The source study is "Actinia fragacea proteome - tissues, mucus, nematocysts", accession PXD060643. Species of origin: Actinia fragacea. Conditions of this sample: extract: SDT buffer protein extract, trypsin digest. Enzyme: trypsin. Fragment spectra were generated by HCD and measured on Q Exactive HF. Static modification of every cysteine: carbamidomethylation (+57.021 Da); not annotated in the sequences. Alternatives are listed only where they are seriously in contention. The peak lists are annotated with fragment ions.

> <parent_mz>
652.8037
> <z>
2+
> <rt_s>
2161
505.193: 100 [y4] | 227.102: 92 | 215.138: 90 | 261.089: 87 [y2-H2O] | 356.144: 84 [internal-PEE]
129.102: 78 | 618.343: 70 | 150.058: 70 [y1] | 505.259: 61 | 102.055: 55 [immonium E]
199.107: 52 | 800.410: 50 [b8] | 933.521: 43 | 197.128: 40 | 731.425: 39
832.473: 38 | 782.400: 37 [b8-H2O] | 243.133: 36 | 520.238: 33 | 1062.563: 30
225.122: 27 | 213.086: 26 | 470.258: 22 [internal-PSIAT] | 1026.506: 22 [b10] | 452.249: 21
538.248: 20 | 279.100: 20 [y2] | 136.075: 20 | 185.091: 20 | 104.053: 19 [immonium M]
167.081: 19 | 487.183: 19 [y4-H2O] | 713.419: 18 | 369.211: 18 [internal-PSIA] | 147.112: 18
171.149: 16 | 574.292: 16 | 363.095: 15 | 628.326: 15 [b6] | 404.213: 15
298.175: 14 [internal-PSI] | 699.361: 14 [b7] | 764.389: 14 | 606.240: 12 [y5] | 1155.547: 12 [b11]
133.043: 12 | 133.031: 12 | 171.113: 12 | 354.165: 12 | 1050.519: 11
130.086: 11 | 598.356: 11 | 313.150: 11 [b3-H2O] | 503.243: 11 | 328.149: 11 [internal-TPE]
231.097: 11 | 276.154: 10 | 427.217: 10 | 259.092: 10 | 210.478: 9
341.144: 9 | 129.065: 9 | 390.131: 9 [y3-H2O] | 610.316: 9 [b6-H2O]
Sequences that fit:
1. DSKPSIATPEEM, probability 0.90
Formula: C54H89N13O22S
Monoisotopic mass: 1303.5966 Da
Mass error: -2.9 ppm
Share of listed intensity explained: 39%
Protein: Cytochrome c oxidase subunit 5B, mitochondrial-like (LOC116293576, A0A6P8HW62)
Measured neutral mass: 1303.593 Da
Order not shown by the fragments: D1-I6, P9-E10